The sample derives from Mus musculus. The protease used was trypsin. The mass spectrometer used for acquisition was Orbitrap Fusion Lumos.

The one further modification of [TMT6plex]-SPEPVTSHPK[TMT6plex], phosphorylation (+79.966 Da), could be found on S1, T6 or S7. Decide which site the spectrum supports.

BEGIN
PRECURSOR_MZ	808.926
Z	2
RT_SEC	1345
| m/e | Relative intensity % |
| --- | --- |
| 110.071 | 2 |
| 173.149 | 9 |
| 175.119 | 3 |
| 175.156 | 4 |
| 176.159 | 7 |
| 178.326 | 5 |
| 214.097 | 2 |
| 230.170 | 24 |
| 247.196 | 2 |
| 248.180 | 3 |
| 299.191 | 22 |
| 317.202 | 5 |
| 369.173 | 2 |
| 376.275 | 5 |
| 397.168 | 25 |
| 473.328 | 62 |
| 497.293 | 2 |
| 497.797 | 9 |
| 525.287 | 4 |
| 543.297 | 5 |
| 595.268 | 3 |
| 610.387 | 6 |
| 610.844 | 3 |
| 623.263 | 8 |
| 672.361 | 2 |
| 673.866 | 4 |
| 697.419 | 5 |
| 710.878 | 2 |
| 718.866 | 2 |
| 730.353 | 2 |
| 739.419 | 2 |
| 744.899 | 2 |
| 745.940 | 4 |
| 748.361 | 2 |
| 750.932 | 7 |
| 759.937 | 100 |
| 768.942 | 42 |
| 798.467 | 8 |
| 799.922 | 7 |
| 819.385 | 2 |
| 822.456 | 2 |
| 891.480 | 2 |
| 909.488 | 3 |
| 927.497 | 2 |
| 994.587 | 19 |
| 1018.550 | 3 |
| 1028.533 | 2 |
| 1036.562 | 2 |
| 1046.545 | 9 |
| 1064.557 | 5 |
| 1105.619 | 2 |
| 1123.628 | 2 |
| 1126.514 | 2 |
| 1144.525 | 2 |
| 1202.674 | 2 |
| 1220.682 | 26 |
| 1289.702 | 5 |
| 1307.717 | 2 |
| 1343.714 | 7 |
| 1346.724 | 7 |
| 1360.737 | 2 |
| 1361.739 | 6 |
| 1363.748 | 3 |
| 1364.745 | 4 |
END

The observation of b1 at 397.168, y7 at 994.587 and y9 at 1220.682 is consistent with S1 and inconsistent with T6. b1 at 397.168, y7 at 994.587 and y9 at 1220.682 can be explained by S1 but not by S7. The site is S1, and the peptide is written [TMT6plex]-S[Phospho]PEPVTSHPK[TMT6plex].

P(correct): 99%
Fragment assignments:
  110.071 H immonium
  230.170 cleaved tag
  369.173 a1
  376.275 y1
  397.168 b1
  473.328 y2
  497.797 y7++
  525.287 b3-H3PO4
  595.268 a3
  610.387 y3
  610.844 y9++
  623.263 b3
  697.419 y4
  759.937 prec-H3PO4++
  798.467 y5
  799.922 prec-H2O++
  819.385 b5
  822.456 b6-H3PO4
  909.488 b7-H3PO4
  994.587 y7
  1046.545 b8-H3PO4
  1105.619 y8-H2O
  1123.628 y8
  1126.514 b8-H2O
  1144.525 b8
  1202.674 y9-H2O
  1220.682 y9